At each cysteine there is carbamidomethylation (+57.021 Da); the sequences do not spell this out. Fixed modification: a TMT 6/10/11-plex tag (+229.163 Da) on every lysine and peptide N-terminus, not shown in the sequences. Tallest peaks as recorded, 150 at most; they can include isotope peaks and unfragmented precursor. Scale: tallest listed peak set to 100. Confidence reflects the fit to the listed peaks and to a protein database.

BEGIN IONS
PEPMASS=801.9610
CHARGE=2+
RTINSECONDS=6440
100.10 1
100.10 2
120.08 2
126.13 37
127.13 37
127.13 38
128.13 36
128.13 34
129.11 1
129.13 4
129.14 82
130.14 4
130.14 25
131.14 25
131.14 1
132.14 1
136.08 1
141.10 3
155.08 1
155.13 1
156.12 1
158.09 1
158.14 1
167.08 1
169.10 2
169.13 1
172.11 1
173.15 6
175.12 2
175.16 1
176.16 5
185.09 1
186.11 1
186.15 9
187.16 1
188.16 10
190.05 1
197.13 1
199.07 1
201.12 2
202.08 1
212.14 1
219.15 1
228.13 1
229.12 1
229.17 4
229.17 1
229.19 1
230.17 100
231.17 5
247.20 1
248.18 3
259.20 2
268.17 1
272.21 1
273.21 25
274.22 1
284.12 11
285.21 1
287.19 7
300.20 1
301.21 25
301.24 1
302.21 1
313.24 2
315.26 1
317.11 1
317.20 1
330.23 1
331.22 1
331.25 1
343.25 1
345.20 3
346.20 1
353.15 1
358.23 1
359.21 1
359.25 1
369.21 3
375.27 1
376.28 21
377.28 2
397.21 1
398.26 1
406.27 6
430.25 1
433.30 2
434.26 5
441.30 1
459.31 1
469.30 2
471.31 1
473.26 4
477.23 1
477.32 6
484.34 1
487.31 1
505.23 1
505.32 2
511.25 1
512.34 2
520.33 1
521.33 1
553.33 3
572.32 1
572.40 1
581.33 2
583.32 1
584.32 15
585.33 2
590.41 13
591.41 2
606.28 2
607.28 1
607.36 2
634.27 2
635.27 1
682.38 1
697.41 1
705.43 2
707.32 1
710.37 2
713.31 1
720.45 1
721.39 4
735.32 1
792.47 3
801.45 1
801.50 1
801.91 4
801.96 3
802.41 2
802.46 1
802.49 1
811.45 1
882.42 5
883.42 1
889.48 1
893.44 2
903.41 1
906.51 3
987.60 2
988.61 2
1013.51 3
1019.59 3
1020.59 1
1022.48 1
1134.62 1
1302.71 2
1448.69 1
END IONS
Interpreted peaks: 230.17 (intact tag); 129.14 (reporter); 127.13 (reporter); 126.13 (reporter); 127.13 (reporter); 128.13 (reporter); 128.13 (reporter); 273.21 (a1); 130.14 (reporter); 131.14 (reporter); 301.21 (b1); 376.28 (y1); 584.32 (b4); 590.41 (y3); 284.12 (internal PAD); 477.32 (y2); 231.17 (intact tag iso1); 130.14 (reporter); 129.13 (reporter); 801.96 (p^2+); 1019.59 (y7); 792.47 (y5); 1013.51 (b8); 906.51 (y6); 585.33 (b4 iso1); 469.30 (b3); 377.28 (y1 iso1); 1302.71 (y10); 705.43 (y4); 591.41 (y3 iso1); 802.46 (p^2+ iso1); 274.22 (a1 iso1); 397.21 (internal PADI); 441.30 (a3); 398.26 (b2); 302.21 (b1 iso1); 572.40 (y3-H2O); 697.41 (b5); 459.31 (y2-H2O); 511.25 (internal PADIN); 811.45 (b6); 359.25 (y1-NH3); 889.48 (y6-NH3); 1134.62 (y8); 1020.59 (y7 iso1); 131.14 (reporter); 132.14 (reporter iso1); 317.11 (internal NSD)
Putative peptide: APADINSDLTK
Probability correct: 99%
PTMs: only the fixed ones
Formula: C64[13C]8H121N15[15N]2O23
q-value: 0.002

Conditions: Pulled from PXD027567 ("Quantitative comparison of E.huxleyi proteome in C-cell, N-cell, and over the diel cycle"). Sampled organism(s): Emiliania huxleyi. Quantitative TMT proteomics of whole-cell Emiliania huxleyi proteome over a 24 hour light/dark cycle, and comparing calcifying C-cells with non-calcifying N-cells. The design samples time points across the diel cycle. Enzyme used for proteolysis: trypsin. Peptides were fragmented with HCD and the spectra were recorded on Q Exactive HF.